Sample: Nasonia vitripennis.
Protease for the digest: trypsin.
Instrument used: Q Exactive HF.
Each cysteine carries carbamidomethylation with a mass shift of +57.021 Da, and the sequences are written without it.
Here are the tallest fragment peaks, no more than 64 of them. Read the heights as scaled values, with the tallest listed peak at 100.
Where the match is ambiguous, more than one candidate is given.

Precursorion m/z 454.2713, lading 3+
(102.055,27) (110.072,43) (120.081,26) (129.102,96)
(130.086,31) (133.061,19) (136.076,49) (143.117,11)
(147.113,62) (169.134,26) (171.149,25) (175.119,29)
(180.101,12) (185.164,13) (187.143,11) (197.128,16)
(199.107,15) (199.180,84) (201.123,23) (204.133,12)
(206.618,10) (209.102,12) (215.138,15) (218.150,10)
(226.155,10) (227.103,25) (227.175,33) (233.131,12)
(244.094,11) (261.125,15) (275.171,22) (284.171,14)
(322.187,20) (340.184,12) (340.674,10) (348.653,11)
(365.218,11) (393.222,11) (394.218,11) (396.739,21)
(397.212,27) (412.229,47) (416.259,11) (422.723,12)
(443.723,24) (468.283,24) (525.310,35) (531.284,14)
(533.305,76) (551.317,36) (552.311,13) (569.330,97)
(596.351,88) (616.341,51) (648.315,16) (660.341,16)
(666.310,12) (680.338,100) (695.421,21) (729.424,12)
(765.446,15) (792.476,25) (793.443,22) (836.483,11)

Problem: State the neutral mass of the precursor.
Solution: Taking the proton mass 1.00728 off the m/z and then multiplying by 3 gives 1359.792 Da.

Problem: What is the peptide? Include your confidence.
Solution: KPELTPVAIHAGK
Estimated confidence: very strong

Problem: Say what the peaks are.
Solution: E immonium (102.06); H immonium (110.07); y1-H2O (129.10); y1-NH3 (130.09); y1 (147.11); y2 (204.13); y4^2+ (206.62); b2 (226.16); y3 (275.17); int(AIH) (322.19); int(PEL) (340.18); int(AIHA) (393.22); y4-H2O (394.22); y8^2+ (396.74); y4 (412.23); b4 (468.28); y5 (525.31); b5-H2O (551.32); b5-NH3 (552.31); b5 (569.33); y6 (596.35); y7 (695.42); b7 (765.45); y8 (792.48); b8 (836.48)